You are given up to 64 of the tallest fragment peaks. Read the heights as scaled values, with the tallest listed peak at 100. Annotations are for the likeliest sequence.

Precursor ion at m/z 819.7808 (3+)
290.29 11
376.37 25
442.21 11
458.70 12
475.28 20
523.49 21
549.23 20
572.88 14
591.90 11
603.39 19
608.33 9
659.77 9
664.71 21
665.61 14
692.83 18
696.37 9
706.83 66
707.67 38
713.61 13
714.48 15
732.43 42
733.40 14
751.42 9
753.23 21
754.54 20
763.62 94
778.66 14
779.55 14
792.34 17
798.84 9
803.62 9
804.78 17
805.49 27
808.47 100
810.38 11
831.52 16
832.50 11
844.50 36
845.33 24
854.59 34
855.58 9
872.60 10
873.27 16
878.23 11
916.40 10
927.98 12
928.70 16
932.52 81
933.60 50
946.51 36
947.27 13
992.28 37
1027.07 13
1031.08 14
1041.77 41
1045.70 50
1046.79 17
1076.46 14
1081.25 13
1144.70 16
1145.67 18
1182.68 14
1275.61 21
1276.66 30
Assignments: 376.37 y1 +K[TMT6plex], 475.28 y2 +V, 603.39 y3 +Q, 732.43 y4 +E, 831.52 y5 +V, 932.52 y6 +T, 1045.70 y7 +I, 1182.68 y8 +H, 591.90 y8++, 872.60 y13++, 916.40 b6, 1144.70 b8 +EV, 572.88 b8++, 1275.61 b9 +M, 763.62 b11++ +HI, 992.28 b15++, 1041.77 b16++ +V, 696.37 b4-H2O, 754.54 b11-H2O++, 854.59 b13-H2O++, 523.49 y7++ or b7++, 706.83 b10++ or y10++, 714.48 b4 or y4-H2O, 733.40 y4 isotope, 832.50 y5 isotope, 933.60 y6 isotope, 1046.79 y7 isotope
Match: [TMT6plex]-DQIQMAEVMHITVEQVK[TMT6plex]
P(correct): 0.99
Alternative assignments: none found
Modified residues: a TMT 6/10/11-plex tag on the N-terminus and a TMT 6/10/11-plex tag on K17
Molecular formula: C101[13C]8H183N25[15N]2O32S2
Monoisotopic mass: 2456.3173 Da
Mass error: +1.3 ppm
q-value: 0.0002
From protein: Pyruvate, phosphate dikinase (PPDK, A0SNX6)
Organism: Paratrimastix pyriformis
Measured neutral mass: 2456.321 Da
Residues the ladder does not order: D1-Q4, M5-A6, E7-V8

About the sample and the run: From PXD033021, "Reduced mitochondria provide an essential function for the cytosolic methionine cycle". Species: Paratrimastix pyriformis. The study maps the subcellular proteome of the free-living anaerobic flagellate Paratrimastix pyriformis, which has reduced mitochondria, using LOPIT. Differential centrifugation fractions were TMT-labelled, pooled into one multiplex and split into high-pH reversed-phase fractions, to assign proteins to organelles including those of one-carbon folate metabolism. Sample details: material: cells; tmt channels: differential centrifugation subcellular fractions (LOPIT). Protein cleavage by trypsin. These are CID spectra acquired on Orbitrap Fusion. Fragment masses are of low resolution, good to about 0.5 m/z.